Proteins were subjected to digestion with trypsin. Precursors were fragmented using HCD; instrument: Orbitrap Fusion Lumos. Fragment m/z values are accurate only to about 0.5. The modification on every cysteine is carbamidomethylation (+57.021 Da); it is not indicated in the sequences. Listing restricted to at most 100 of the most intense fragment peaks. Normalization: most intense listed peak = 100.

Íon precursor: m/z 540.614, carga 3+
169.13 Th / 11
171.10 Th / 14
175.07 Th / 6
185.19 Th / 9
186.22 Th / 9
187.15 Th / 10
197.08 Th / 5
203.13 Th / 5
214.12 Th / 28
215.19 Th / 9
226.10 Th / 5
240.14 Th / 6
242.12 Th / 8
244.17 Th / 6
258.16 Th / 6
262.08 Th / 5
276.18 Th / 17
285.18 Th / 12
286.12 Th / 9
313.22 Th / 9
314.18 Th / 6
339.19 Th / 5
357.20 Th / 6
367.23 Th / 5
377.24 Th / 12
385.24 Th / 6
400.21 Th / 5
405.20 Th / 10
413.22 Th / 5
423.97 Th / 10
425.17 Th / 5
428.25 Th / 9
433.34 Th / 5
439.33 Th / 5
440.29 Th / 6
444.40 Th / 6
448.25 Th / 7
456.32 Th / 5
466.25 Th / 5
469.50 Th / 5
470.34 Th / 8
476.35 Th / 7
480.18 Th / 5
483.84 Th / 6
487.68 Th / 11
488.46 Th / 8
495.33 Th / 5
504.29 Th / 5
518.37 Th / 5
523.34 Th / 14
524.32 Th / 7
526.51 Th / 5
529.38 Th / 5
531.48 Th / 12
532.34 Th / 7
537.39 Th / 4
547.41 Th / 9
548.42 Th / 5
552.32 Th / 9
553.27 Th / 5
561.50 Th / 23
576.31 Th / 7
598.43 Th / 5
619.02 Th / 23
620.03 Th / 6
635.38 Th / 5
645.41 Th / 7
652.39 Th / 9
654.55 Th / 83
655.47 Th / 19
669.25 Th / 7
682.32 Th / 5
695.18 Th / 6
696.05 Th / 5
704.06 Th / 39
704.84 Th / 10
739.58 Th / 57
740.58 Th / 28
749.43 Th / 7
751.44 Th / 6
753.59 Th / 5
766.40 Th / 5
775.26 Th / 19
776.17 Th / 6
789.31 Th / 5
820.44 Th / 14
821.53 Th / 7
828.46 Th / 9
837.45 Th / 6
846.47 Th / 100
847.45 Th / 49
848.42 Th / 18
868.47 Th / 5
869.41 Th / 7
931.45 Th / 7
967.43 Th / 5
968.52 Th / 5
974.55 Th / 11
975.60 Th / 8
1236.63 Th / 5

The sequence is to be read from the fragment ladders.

Charge 3+ and m/z 540.614 put the neutral mass of the precursor at 1618.820 Da.

From a start of water plus a proton (19.018), the y ions read from the C-terminal end:
y2 276.18: +257.16 = a gap that fits A + W, or C(+57.02) + P, or E + K/Q, or R + T (order open)
y3 377.24: +101.06 = T
y4 448.25: +71.01 = A
y5 547.41: +99.16 = V
y7 749.43: +202.02 = a gap that fits A + M, or D + S, or T + T (order open)
y8 846.47: +97.04 = P
y9 974.55: +128.08 = K/Q
y11 1236.63: +262.08 = a gap that fits D + F, or D + M(+15.99), or M + M, or V + Y (order open)
Last y ion to MH+: 383.20 = residues left unassigned

b ions: N-terminus first, starting mass one proton (1.007):
b(n) 214.12: +213.11 = a gap that fits G + R, or N + V (order open)
b(n) 313.22: +99.10 = V

Across the two ladders, b 313.22 to the complement of y 1236.63: 70.98 = A

Reading, N- to C-terminus: (213.11 Da)VA(262.08 Da)(K/Q)P(202.02 Da)VAT(257.16 Da) (unresolved stretches are given as masses).

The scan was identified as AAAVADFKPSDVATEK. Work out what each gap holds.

AAA accounts for the 213.11 gap (calc. 213.111).
DF accounts for the 262.08 gap (calc. 262.095).
SD accounts for the 202.02 gap (calc. 202.059).
EK accounts for the 257.16 gap (calc. 257.138).
Its calculated mass is 1618.820 Da, and the precursor gives 1618.820.

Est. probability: 99%
Fragment ions:
| m/z | ion |
|---|---|
| 186.22 | a3 |
| 214.12 | b3 |
| 258.16 | y2-18 |
| 276.18 | y2 |
| 285.18 | a4 |
| 313.22 | b4 |
| 377.24 | y3 |
| 423.97 | y8^2 |
| 448.25 | y4 |
| 537.39 | b11^2 |
| 547.41 | y5 |
| 552.32 | y10-18^2 |
| 561.50 | y10^2 |
| 619.02 | y11^2 |
| 654.55 | y12^2 |
| 704.06 | y13^2 |
| 739.58 | y14^2 |
| 749.43 | y7 |
| 775.26 | y15^2 |
| 828.46 | y8-18 |
| 846.47 | y8 |
| 847.45 | y8 isotope |
| 974.55 | y9 |
| 975.60 | y9 isotope |
| 1236.63 | y11 |